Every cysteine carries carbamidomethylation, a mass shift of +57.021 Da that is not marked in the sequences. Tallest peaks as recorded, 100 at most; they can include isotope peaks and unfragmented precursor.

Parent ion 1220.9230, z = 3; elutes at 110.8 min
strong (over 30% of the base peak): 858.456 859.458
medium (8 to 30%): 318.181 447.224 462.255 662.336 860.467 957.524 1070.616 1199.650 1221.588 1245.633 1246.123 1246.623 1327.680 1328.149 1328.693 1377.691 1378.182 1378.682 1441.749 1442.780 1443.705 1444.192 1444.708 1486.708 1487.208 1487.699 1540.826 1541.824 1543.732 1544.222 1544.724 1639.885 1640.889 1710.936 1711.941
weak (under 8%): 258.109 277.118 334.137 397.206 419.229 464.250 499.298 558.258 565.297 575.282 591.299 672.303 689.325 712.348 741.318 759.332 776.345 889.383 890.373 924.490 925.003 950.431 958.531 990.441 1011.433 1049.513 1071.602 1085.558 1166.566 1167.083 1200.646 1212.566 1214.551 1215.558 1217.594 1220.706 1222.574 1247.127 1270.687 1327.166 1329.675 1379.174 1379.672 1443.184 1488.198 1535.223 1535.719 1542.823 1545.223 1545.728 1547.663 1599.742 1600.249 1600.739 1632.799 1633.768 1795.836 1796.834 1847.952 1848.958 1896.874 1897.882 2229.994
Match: LGFEQNSMTYGTYASYHAVVNGAELVPVAESVEK
Confidence: 99%
Modifications: none; Calculated monoisotopic mass: 3659.7454 Da; Explained intensity: 67%; Bond coverage: 21 of 33; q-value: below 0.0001; Protein: Aminopeptidase (BATR1942_10545, A0ABM5LYU6); Protein positions: 90-123; Species: Bacillus atrophaeus; Residues the ladder does not order: L1-F3, G11-Y16, N21-G22, P27-V28, S31-K34
Peaks accounted for:
  462.255 y4
  591.299 y5
  662.336 y6
  858.456 y8
  957.524 y9
  1070.616 y10
  1199.650 y11
  1270.687 y12
  1441.749 y14
  1540.826 y15
  1639.885 y16
  1710.936 y17
  1847.952 y18
  924.490 y18++
  1245.633 y24++
  1327.166 y25++
  1377.691 y26++
  1443.184 y27++
  1486.708 y28++
  1543.732 y29++
  318.181 b3
  447.224 b4
  575.282 b5
  689.325 b6
  776.345 b7
  1011.433 b18++
  558.258 b5-NH3
  672.303 b6-NH3
  759.332 b7-NH3
  889.383 b8-H2O
  890.373 b8-NH3
  990.441 b9-H2O
  419.229 a4
  258.109 int. EQ
  277.118 int. FE
  334.137 int. GFE
  397.206 int. PVAE
  859.458 y8 M+1
  860.467 y8 M+2
  958.531 y9 M+1
  1200.646 y11 M+1
  1378.182 y26++ M+1
  1378.682 y26++ M+2
  1379.174 y26++ M+3
  1487.208 y28++ M+1
  1487.699 y28++ M+2
  1488.198 y28++ M+3
  1541.824 y15 M+1
  1542.823 y15 M+2
  1544.222 y29++ M+1
  1544.724 y29++ M+2
  1545.223 y29++ M+3
  1640.889 y16 M+1
  1711.941 y17 M+1
  1848.958 y18 M+1

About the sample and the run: The sample was prepared from Bacillus atrophaeus ATCC 9372. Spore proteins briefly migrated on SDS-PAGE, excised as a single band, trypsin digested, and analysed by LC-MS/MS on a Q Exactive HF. Recorded for this sample: strain: ATCC 9372; material: spores; extract: SDS-PAGE single band, trypsin digest. The proteins underwent trypsin digestion. MS used: Q Exactive HF.